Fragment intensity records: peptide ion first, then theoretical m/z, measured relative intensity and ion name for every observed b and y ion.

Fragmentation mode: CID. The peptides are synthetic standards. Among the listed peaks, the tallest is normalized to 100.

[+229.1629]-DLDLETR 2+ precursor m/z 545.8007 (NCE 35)
-----
175.12 = 5.0 [y1]
276.17 = 74.0 [y2]
345.20 = 10.0 [b1]
458.28 = 4.0 [b2]
518.29 = 69.0 [y4]
573.31 = 86.0 [b3]
633.32 = 2.0 [y5]
686.39 = 15.0 [b4]
746.40 = 9.0 [y6]
815.43 = 100.0 [b5]
916.48 = 7.0 [b6]
-----

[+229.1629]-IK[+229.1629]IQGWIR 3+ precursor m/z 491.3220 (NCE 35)
-----
175.12 = 15.8 [y1]
288.20 = 2.1 [y2]
343.25 = 6.3 [b1]
350.76 = 17.9 [b2 2+]
386.73 = 6.3 [y6 2+]
407.30 = 11.6 [b3 2+]
471.33 = 23.2 [b4 2+]
474.28 = 2.1 [y3]
499.84 = 27.4 [b5 2+]
531.30 = 8.4 [y4]
565.36 = 29.5 [y7 2+]
592.88 = 60.0 [b6 2+]
649.42 = 63.1 [b7 2+]
659.36 = 100.0 [y5]
772.45 = 6.3 [y6]
-----

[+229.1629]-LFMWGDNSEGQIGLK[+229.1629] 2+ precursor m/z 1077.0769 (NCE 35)
-----
343.25 = 17.1 [b1]
376.28 = 45.1 [y1]
487.30 = 1.2 [y7 2+]
489.36 = 6.1 [y2]
490.32 = 37.8 [b2]
530.81 = 4.9 [y8 2+]
546.38 = 45.1 [y3]
621.36 = 46.3 [b3]
645.35 = 6.1 [y10 2+]
659.47 = 17.1 [y4]
787.52 = 2.4 [y5]
807.44 = 32.9 [b4]
844.55 = 42.7 [y6]
864.46 = 15.9 [b5]
905.95 = 3.7 [y14 2+]
973.59 = 9.8 [y7]
979.49 = 100.0 [b6]
1060.62 = 9.8 [y8]
1093.53 = 4.9 [b7]
1174.66 = 82.9 [y9]
1180.57 = 11.0 [b8]
1289.69 = 14.6 [y10]
1309.61 = 14.6 [b9]
1346.71 = 45.1 [y11]
1366.63 = 6.1 [b10]
1494.69 = 24.4 [b11]
1532.79 = 31.7 [y12]
1607.77 = 26.8 [b12]
1663.83 = 15.9 [y13]
1664.79 = 15.9 [b13]
1777.88 = 17.1 [b14]
1810.90 = 21.9 [y14]
-----

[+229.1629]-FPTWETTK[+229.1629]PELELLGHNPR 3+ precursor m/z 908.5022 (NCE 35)
-----
272.17 = 1.5 [y2]
377.24 = 29.2 [b1]
386.21 = 3.1 [y3]
523.27 = 1.5 [y4]
575.34 = 18.5 [b3]
580.30 = 9.2 [y5]
589.32 = 3.1 [y10 2+]
637.85 = 1.5 [y11 2+]
693.38 = 7.7 [y6]
725.41 = 36.9 [b8 2+]
761.42 = 3.1 [b4]
773.94 = 1.5 [b9 2+]
806.46 = 13.8 [y7]
816.48 = 12.3 [y12 2+]
838.46 = 21.5 [b10 2+]
867.00 = 12.3 [y13 2+]
890.46 = 26.1 [b5]
895.00 = 4.6 [b11 2+]
917.52 = 12.3 [y14 2+]
935.51 = 6.2 [y8]
959.52 = 18.5 [b12 2+]
982.04 = 4.6 [y15 2+]
991.51 = 4.6 [b6]
1016.06 = 12.3 [b13 2+]
1048.59 = 12.3 [y9]
1072.61 = 12.3 [b14 2+]
1075.08 = 10.8 [y16 2+]
1092.56 = 3.1 [b7]
1101.12 = 13.8 [b15 2+]
1125.61 = 4.6 [y17 2+]
1169.65 = 6.2 [b16 2+]
1174.13 = 100.0 [y18 2+]
1177.63 = 3.1 [y10]
1226.67 = 9.2 [b17 2+]
1274.69 = 50.8 [y11]
1449.81 = 1.5 [b8]
-----

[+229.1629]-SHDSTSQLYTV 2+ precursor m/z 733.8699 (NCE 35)
-----
382.20 = 3.0 [y3]
454.26 = 1.0 [b2]
486.73 = 27.0 [b7 2+]
495.28 = 2.0 [y4]
543.27 = 77.0 [b8 2+]
569.29 = 5.0 [b3]
575.77 = 2.0 [y10 2+]
623.34 = 1.0 [y5]
624.81 = 100.0 [b9 2+]
656.32 = 3.0 [b4]
675.33 = 61.0 [b10 2+]
710.37 = 4.0 [y6]
757.37 = 3.0 [b5]
844.40 = 3.0 [b6]
898.45 = 1.0 [y8]
972.46 = 8.0 [b7]
1085.54 = 18.0 [b8]
1248.61 = 3.0 [b9]
-----

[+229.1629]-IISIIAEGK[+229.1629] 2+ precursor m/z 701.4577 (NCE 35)
-----
343.25 = 69.0 [b1]
376.28 = 11.0 [y1]
433.30 = 87.0 [y2]
456.34 = 52.0 [b2]
543.37 = 53.0 [b3]
562.34 = 46.0 [y3]
633.38 = 97.0 [y4]
656.45 = 69.0 [b4]
746.46 = 100.0 [y5]
769.54 = 70.0 [b5]
840.58 = 41.0 [b6]
859.55 = 31.0 [y6]
946.58 = 87.0 [y7]
969.62 = 58.0 [b7]
1026.64 = 6.0 [b8]
1059.66 = 90.0 [y8]
-----

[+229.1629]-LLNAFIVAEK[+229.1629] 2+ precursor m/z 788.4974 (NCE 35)
-----
343.25 = 51.0 [b1]
376.28 = 60.0 [y1]
456.34 = 45.0 [b2]
505.32 = 43.0 [y2]
570.38 = 64.0 [b3]
576.36 = 96.0 [y3]
641.42 = 100.0 [b4]
675.42 = 93.0 [y4]
901.57 = 79.0 [b6]
935.58 = 69.0 [y6]
1000.64 = 63.0 [b7]
1006.61 = 43.0 [y7]
1071.68 = 30.0 [b8]
1120.66 = 66.0 [y8]
1200.72 = 36.0 [b9]
1233.74 = 61.0 [y9]
-----

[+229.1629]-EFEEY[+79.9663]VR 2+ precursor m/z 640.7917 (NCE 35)
-----
274.19 = 4.0 [y2]
359.21 = 51.0 [b1]
506.28 = 34.0 [b2]
517.22 = 53.0 [y3]
635.32 = 37.0 [b3]
646.26 = 13.0 [y4]
764.37 = 100.0 [b4]
775.30 = 4.0 [y5]
922.37 = 76.0 [y6]
1007.40 = 67.0 [b5]
1106.46 = 67.0 [b6]
-----

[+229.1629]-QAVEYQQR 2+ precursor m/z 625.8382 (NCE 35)
-----
175.12 = 1.0 [y1]
297.65 = 4.0 [y4 2+]
303.18 = 4.0 [y2]
358.23 = 20.0 [b1]
362.17 = 1.0 [y5 2+]
429.27 = 16.0 [b2]
431.24 = 5.0 [y3]
447.23 = 6.0 [y7 2+]
528.33 = 25.0 [b3]
594.30 = 100.0 [y4]
657.38 = 59.0 [b4]
723.34 = 14.0 [y5]
820.44 = 26.0 [b5]
822.41 = 15.0 [y6]
893.45 = 41.0 [y7]
948.50 = 18.0 [b6]
1076.56 = 12.0 [b7]
-----

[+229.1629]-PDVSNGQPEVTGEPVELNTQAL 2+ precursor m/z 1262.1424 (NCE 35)
-----
432.25 = 1.0 [y4]
442.25 = 4.0 [b2]
541.32 = 5.0 [b3]
546.29 = 4.0 [y5]
628.35 = 4.0 [b4]
659.37 = 4.0 [y6]
742.39 = 7.0 [b5]
788.41 = 9.0 [y7]
799.41 = 4.0 [b6]
927.47 = 100.0 [b7]
984.54 = 69.0 [y9]
1024.53 = 1.0 [b8]
1113.58 = 4.0 [y10]
1153.57 = 23.0 [b9]
1170.60 = 22.0 [y11]
1252.64 = 3.0 [b10]
1271.65 = 3.0 [y12]
1353.68 = 24.0 [b11]
1370.72 = 7.0 [y13]
1410.71 = 5.0 [b12]
1539.75 = 80.0 [b13]
1596.81 = 49.0 [y15]
1735.87 = 15.0 [b15]
1781.89 = 3.0 [y17]
1864.91 = 8.0 [b16]
1895.93 = 1.0 [y18]
1978.00 = 9.0 [b17]
1982.97 = 2.0 [y19]
-----

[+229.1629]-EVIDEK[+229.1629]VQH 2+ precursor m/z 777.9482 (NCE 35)
-----
359.21 = 15.0 [b1]
383.20 = 1.0 [y3]
458.28 = 15.0 [b2]
571.37 = 10.0 [b3]
586.85 = 18.0 [b6 2+]
598.85 = 1.0 [y8 2+]
636.38 = 30.0 [b7 2+]
686.39 = 85.0 [b4]
700.41 = 100.0 [b8 2+]
740.46 = 12.0 [y4]
815.43 = 10.0 [b5]
869.50 = 44.0 [y5]
984.53 = 14.0 [y6]
1097.62 = 13.0 [y7]
1172.69 = 6.0 [b6]
1196.68 = 11.0 [y8]
1271.76 = 8.0 [b7]
1399.82 = 15.0 [b8]
-----